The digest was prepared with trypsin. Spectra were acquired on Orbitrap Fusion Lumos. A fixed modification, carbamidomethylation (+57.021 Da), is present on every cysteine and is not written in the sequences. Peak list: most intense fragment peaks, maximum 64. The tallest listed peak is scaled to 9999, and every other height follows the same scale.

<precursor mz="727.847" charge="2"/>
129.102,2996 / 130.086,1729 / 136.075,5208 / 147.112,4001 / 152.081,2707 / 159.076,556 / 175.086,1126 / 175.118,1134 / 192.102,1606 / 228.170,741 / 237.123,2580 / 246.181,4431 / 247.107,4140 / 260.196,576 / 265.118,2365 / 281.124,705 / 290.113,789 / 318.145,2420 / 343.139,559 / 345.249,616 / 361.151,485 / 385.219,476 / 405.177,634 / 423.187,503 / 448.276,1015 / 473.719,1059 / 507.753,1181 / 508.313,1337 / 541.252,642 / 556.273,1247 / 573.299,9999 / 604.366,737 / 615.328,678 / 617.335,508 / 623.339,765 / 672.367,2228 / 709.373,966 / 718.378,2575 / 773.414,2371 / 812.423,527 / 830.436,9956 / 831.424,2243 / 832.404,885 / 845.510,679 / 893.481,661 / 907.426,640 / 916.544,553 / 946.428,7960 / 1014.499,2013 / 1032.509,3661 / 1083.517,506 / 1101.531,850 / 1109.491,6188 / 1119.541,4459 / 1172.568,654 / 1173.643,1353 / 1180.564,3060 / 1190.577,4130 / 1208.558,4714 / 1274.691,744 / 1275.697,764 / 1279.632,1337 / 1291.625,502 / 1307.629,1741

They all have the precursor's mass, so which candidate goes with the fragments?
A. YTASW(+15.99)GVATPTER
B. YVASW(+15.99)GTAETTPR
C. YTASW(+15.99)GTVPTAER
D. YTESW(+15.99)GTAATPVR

Answer C: YTASW(+15.99)GTVPTAER. Matches (b and y ions) = 9 for A, 3 for B, 11 for C and 4 for D.

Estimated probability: 90%
Peak assignments: {"175.118": "y1 +R", "573.299": "y5", "672.367": "y6 +V", "773.414": "y7 +T", "830.436": "y8 +G", "1032.509": "y9 +W(+15.99)", "1119.541": "y10 +S", "1190.577": "y11 +A", "1291.625": "y12 +T", "265.118": "b2 +YT", "423.187": "b4 +AS", "556.273": "y5-NH3", "812.423": "y8-H2O", "1014.499": "y9-H2O", "507.753": "y9-H2O(2+)", "1101.531": "y10-H2O", "1172.568": "y11-H2O", "247.107": "b2-H2O", "318.145": "b3-H2O", "405.177": "b4-H2O", "237.123": "a2", "159.076": "int. AS", "290.113": "int. SW(+15.99)", "343.139": "int. ASW(+15.99)-H2O", "361.151": "int. ASW(+15.99)", "136.075": "Imm-Y"}